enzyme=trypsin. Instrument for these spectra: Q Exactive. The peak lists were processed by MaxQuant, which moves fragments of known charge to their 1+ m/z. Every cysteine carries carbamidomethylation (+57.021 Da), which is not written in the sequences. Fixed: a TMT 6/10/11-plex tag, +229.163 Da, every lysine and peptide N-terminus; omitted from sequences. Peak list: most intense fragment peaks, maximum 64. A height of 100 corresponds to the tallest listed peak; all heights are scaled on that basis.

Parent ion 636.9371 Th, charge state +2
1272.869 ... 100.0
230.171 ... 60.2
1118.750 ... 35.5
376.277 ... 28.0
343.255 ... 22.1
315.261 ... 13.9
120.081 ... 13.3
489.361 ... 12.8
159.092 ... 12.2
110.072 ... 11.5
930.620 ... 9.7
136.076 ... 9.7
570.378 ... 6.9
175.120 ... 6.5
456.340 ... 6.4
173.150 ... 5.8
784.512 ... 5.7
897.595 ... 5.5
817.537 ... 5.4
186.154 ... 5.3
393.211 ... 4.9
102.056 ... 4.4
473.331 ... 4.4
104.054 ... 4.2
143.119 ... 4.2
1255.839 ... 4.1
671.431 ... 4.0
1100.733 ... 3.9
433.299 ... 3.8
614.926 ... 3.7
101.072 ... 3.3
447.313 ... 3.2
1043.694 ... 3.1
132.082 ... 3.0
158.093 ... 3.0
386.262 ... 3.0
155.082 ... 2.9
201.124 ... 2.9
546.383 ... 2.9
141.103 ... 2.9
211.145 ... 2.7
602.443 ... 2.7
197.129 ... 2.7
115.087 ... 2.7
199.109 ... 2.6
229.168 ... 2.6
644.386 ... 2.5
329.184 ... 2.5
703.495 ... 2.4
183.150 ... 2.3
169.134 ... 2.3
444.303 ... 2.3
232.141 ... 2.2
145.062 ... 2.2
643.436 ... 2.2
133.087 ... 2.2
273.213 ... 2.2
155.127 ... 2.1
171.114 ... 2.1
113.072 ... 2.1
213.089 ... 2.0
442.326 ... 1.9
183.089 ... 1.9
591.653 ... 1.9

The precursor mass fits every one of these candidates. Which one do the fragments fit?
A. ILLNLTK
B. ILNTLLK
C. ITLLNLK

Answer: B

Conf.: 0.99
Interpreted peaks:
230.171	tag ion
315.261	a(1)
329.184	internal LNT
343.255	b(1)
376.277	y(1)
456.340	b(2)
489.361	y(2)
570.378	b(3)
602.443	y(3)
643.436	a(4)
671.431	b(4)
703.495	y(4)
784.512	b(5)
817.537	y(5)
897.595	b(6)
930.620	y(6)
1272.869	prec